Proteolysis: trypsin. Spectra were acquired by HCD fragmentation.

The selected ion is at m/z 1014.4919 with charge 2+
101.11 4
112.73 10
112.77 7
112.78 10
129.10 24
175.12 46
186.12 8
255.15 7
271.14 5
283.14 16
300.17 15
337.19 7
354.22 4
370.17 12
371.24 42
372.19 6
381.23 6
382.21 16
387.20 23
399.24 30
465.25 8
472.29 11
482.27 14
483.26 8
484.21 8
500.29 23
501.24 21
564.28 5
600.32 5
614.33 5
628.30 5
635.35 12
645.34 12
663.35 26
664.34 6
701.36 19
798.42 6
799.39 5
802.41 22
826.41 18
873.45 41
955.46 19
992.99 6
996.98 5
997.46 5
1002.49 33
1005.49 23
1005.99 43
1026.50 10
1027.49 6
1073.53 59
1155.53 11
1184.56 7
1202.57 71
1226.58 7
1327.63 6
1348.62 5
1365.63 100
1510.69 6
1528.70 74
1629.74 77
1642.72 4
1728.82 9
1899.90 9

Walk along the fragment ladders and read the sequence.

The precursor ion at m/z 1014.4919 carries charge 2+, so its neutral mass is 2026.969 Da.

y ladder from the C-terminus, baseline water + proton = 19.018:
y1 175.12: +156.10 = R
y3 387.20: +212.08 = a gap (could be D + P, in either order)
y4 501.24: +114.04 = N
y5 614.33: +113.09 = L/I
y6 701.36: +87.03 = S
y7 802.41: +101.05 = T
y8 873.45: +71.04 = A
y9 1002.49: +129.04 = E
y10 1073.53: +71.04 = A
y11 1202.57: +129.04 = E
y12 1365.63: +163.06 = Y
y13 1528.70: +163.07 = Y
y14 1629.74: +101.04 = T
y15 1728.82: +99.08 = V
y17 1899.90: +171.08 = a gap (could be G + N, in either order)
Final y -> MH+: 128.08 = K

b ions in order from the N-terminus, measured from a proton (1.007):
b2 186.12: +185.11 = a gap (could be G + K, in either order)
b3 300.17: +114.05 = N
b4 399.24: +99.07 = V
b5 500.29: +101.05 = T
b6 663.35: +163.06 = Y
b7 826.41: +163.06 = Y
b8 955.46: +129.05 = E
b9 1026.50: +71.04 = A
b10 1155.53: +129.03 = E
b11 1226.58: +71.05 = A
b12 1327.63: +101.05 = T

The complement of y 1899.90 lies 57.04 from b 186.12: G

Combined: KGNVTYYEAEATSLN[212.08 Da]R. These steps give only the mass of each gap. L stands for leucine or isoleucine, which have the same mass.

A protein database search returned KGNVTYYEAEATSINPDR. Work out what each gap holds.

PD accounts for the 212.08 gap (calc. 212.080).
The peptide's calculated mass is 2026.960 Da.

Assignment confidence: 0.99
Explained peaks:
m/z 101.11: a1
m/z 175.12: y1
m/z 186.12: b2
m/z 271.14: int GNV
m/z 283.14: b3-NH3
m/z 300.17: b3
m/z 370.17: y3-NH3
m/z 371.24: a4
m/z 372.19: int GNVT
m/z 381.23: b4-H2O
m/z 382.21: b4-NH3
m/z 387.20: y3
m/z 399.24: b4
m/z 472.29: a5
m/z 482.27: b5-H2O
m/z 483.26: b5-NH3
m/z 484.21: y4-NH3
m/z 500.29: b5
m/z 501.24: y4
m/z 614.33: y5
m/z 635.35: a6
m/z 645.34: b6-H2O
m/z 663.35: b6
m/z 701.36: y6
m/z 798.42: a7
m/z 802.41: y7
m/z 826.41: b7
m/z 873.45: y8
m/z 955.46: b8
m/z 1002.49: y9
m/z 1005.49: precursor-H2O++
m/z 1005.99: precursor-NH3++
m/z 1026.50: b9
m/z 1073.53: y10
m/z 1155.53: b10
m/z 1184.56: y11-H2O
m/z 1202.57: y11
m/z 1226.58: b11
m/z 1327.63: b12
m/z 1348.62: y12-NH3
m/z 1365.63: y12
m/z 1528.70: y13
m/z 1629.74: y14
m/z 1728.82: y15
m/z 1899.90: y17